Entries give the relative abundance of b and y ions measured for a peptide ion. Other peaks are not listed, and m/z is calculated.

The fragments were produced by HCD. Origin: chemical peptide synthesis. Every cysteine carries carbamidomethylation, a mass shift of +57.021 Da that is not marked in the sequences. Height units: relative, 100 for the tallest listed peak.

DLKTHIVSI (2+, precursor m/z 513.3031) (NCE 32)
110.071 2 imm(H)
132.102 21 y1
219.134 82 y2
229.118 8 b2
298.164 17 b5++
318.202 6 y3
354.706 30 b6++
357.213 3 b3
399.248 6 y7++
404.240 10 b7++
447.756 10 b8++
455.790 6 y8++
458.261 4 b4
568.345 5 y5
595.320 100 b5
669.393 5 y6
708.404 43 b6
797.488 13 y7
807.472 21 b7
894.504 4 b8

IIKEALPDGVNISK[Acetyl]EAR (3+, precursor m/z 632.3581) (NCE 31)
175.119 5 y1
227.175 5 b2
246.156 9 y2
273.156 1 y4++
316.672 3 y5++
373.214 2 y6++
375.199 8 y3
430.235 2 y7++
469.271 3 b9++
484.313 2 b4
545.304 16 y4
555.350 9 b5
575.827 1 b11++
614.320 12 y11++
632.336 100 y5
668.434 21 b6
670.862 1 y12++
745.420 25 y6
825.459 2 b15++
834.949 2 y15++
859.463 54 y7
880.514 2 b8
937.535 16 b9
958.532 1 y8
1015.553 5 y9
1036.604 5 b10
1130.580 4 y10
1150.647 6 b11
1227.633 3 y11

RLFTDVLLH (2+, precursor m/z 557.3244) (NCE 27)
156.077 97 y1
269.161 24 y2
366.706 1 b6++
382.245 4 y3
423.248 3 b7++
481.313 7 y4
633.336 16 b5
732.404 17 b6
845.488 42 b7
957.540 2 y8
958.572 100 b8